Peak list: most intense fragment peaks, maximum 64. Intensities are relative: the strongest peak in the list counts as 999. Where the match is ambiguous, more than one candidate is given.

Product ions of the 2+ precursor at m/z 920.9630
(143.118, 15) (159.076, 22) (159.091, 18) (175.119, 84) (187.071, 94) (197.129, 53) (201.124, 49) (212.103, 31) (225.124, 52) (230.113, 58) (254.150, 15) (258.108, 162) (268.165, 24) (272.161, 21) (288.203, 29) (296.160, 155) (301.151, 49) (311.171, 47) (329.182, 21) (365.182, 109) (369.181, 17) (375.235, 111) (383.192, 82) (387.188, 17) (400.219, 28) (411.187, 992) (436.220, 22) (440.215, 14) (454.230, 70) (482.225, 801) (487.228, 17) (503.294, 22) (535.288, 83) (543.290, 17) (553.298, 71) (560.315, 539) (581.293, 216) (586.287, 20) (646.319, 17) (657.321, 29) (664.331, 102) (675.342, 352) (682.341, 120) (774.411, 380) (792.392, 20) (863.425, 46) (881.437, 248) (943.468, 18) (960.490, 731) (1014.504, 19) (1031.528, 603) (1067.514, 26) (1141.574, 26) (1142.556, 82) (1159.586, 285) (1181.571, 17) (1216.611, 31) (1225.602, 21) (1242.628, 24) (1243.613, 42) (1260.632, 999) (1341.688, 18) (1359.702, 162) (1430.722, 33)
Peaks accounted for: y1 +R at 175.119 | y2 +L at 288.203 | y3 +S at 375.235 | y4 +Q at 503.294 | y5 +G at 560.315 | y6 +D at 675.342 | y7 +V at 774.411 | y8 +W at 960.490 | y9 +A at 1031.528 | y10 +Q at 1159.586 | y11 +T at 1260.632 | y12 +V at 1359.702 | b2 +[Gln->pyro-Glu]-QI at 225.124 | b3 +A at 296.160 | b4 +D at 411.187 | b5 +A at 482.225 | b6 +V at 581.293 | b7 +T at 682.341 | b9 +QA at 881.437 | b10 +W at 1067.514 | y5-NH3 at 543.290 | y8-NH3 at 943.468 | y9-NH3 at 1014.504 | y10-H2O at 1141.574 | y10-NH3 at 1142.556 | y11-H2O at 1242.628 | y11-NH3 at 1243.613 | y12-H2O at 1341.688 | b7-H2O at 664.331 | b8-H2O at 792.392 | b9-H2O at 863.425 | a2 at 197.129 | a3 at 268.165 | a4 at 383.192 | a5 at 454.230 | a6 at 553.298 | AD-CO internal at 159.076 | AD internal at 187.071 | VT internal at 201.124 | TQ-H2O internal at 212.103 | TQ internal at 230.113 | AVT-H2O internal at 254.150 | ADA internal at 258.108 | AVT internal at 272.161 | TQA internal at 301.151 | VTQ-H2O internal at 311.171 | VTQ internal at 329.182 | DAVT internal at 387.188 | AVTQ internal at 400.219 | TQAW internal at 487.228 | W immonium at 159.091
Candidate: [Gln->pyro-Glu]-QIADAVTQAWVDGQSLR
Match probability: 99%
Mods: cyclisation to pyroglutamate on the N-terminus
Molecular formula: C80H125N23O27
Monoisotopic mass: 1839.9115 Da
Precursor error: -0.0 ppm
Share of listed intensity explained: 95%
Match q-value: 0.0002
Protein match: 2-methylcitrate dehydratase (BJF96_g2547, A0A444RX95)
Position in protein: 263-279

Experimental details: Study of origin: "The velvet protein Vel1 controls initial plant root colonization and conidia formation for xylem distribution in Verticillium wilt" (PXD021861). Taxonomy: Verticillium dahliae JR2. Recorded for this sample: strain: JR2; material: mycelium; medium: potato dextrose medium; time: 72 h growth; extract: GFP-Trap affinity pull-down. enzyme=trypsin. The instrument used was Q Exactive HF. Fragments with a clear isotope pattern were recalculated as singly charged ions.